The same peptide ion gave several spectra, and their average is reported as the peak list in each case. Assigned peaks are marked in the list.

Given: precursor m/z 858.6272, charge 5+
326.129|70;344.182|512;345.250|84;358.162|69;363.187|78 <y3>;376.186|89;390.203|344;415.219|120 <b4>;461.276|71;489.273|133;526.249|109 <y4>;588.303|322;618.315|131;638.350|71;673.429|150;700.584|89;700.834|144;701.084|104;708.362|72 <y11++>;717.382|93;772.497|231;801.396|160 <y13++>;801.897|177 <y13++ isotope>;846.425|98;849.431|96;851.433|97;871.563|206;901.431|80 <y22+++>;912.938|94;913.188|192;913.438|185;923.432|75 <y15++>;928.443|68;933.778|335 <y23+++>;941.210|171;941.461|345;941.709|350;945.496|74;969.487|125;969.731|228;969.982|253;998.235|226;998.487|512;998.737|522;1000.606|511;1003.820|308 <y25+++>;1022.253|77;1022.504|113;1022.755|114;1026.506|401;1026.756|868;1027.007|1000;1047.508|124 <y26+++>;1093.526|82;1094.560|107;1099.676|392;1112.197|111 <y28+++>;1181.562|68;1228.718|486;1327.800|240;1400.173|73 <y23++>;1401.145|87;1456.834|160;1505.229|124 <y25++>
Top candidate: SVLDILNSIGHMPLPPYIDRPDEDADRELYQTVYSEK [highly likely]
Intensity explained: 15% | Order taken from the database: S1-D4, I5-I9, G10-H11, P13-L14, P16-D22, E23-D24, A25-D26, R27-V33, S35-K37

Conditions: The sample was taken from Escherichia coli. Acquired with HCD fragmentation.